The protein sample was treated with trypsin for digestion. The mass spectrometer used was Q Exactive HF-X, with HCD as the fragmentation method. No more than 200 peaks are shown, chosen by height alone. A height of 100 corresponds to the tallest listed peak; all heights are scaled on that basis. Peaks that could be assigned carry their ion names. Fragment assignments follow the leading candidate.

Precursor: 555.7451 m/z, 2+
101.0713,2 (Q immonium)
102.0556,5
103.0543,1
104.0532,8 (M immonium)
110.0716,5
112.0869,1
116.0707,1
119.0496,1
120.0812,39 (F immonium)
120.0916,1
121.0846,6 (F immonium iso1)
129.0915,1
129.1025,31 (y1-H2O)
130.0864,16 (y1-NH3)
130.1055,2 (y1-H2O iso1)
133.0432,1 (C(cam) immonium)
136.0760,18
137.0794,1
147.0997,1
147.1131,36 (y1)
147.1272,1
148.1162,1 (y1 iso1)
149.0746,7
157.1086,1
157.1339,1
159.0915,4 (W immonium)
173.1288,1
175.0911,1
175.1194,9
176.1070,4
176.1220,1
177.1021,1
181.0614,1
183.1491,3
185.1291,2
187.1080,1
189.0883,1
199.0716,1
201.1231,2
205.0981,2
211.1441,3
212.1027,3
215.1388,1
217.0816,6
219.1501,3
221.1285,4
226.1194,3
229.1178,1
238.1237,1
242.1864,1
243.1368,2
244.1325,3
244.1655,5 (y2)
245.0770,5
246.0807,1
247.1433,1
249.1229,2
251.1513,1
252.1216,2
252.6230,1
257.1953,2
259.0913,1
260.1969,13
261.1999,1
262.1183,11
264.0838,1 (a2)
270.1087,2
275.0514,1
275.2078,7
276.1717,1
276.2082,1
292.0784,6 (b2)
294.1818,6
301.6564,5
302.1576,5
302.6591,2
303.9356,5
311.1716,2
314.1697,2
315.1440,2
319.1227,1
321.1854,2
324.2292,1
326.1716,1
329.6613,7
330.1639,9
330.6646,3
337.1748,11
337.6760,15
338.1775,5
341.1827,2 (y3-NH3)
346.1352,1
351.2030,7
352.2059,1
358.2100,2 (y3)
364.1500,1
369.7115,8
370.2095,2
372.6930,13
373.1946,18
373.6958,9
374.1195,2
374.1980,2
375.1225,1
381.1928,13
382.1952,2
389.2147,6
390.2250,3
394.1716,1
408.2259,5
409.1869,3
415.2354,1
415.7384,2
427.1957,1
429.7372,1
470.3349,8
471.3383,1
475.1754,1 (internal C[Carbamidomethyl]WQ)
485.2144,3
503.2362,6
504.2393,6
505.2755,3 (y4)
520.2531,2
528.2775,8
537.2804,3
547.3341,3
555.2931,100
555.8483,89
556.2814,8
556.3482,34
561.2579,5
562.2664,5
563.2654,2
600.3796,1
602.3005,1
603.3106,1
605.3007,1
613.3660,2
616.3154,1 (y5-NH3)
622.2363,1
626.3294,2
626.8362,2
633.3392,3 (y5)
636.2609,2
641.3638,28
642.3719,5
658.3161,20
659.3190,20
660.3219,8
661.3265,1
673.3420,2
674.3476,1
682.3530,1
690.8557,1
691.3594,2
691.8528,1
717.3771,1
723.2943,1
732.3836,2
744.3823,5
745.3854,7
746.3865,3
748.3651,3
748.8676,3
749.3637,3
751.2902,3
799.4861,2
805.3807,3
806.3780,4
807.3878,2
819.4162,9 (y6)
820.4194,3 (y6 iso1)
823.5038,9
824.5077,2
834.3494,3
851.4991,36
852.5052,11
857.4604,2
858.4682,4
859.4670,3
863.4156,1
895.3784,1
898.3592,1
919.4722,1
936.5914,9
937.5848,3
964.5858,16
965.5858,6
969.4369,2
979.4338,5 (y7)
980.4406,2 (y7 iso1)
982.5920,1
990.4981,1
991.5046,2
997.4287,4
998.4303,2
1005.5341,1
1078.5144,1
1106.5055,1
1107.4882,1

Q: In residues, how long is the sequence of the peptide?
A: 8 residues long.

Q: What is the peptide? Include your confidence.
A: MC[Carbamidomethyl]WQFNPK 99%
Likely also present: HLDHVAALFPGDVDR [z=3] - 175.12 y1 | 251.15 b2 | 389.21 y3 | 503.24 b4 | 504.24 y4 | 602.30 b5 | 658.32 y6 | 673.34 b6 | 744.38 b7 | 805.38 y7 | 857.46 b8